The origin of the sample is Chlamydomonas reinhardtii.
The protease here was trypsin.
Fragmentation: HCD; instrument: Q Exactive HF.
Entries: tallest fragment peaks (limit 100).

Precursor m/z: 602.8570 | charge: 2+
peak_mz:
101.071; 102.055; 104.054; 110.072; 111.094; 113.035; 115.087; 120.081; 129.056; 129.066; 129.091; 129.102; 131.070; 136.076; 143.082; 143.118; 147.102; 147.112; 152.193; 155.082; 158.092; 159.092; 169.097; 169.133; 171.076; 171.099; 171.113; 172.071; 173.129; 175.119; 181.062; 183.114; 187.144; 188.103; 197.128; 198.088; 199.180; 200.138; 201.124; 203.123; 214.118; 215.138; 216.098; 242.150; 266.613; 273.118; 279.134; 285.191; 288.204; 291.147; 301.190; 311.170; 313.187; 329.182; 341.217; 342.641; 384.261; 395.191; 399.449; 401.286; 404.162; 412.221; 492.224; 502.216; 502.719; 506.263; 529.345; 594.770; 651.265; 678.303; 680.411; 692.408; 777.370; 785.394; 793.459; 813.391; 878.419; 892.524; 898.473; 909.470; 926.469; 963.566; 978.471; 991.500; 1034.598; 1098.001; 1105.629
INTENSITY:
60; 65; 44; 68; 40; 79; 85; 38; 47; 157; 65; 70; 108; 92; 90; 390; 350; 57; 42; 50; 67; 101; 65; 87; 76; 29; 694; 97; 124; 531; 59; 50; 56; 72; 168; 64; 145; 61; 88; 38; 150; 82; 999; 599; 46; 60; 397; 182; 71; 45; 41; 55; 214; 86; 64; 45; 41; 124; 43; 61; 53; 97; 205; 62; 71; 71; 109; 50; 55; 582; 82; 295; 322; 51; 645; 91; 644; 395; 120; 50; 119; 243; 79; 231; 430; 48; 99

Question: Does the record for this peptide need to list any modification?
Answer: No, nothing to report.

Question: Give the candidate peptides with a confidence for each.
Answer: VAAAVTYQLLR
Conf.: 0.99

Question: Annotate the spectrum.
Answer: 175.119 is y1, 288.204 is y2, 401.286 is y3, 529.345 is y4, 692.408 is y5, 793.459 is y6, 892.524 is y7, 963.566 is y8, 1034.598 is y9, 1105.629 is y10, 171.113 is b2, 242.150 is b3, 313.187 is b4, 158.092 is y1-NH3, 384.261 is y3-NH3, 143.118 is a2, 285.191 is a4, 214.118 is internal AAA, 506.263 is internal TYQL, 101.071 is Q immonium, 136.076 is Y immonium

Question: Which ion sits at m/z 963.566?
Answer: For m/z 963.566, the assignment is y8: the last 8 residues (AVTYQLLR), charge 1+.

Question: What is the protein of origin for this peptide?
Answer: Cilia- and flagella-associated protein 54 (CFAP54, A8J666), residues 1089 to 1099 (other genes whose proteins hold it: 1).

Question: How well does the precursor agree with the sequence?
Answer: theoretical_mz=602.8561; error=+1.6 ppm.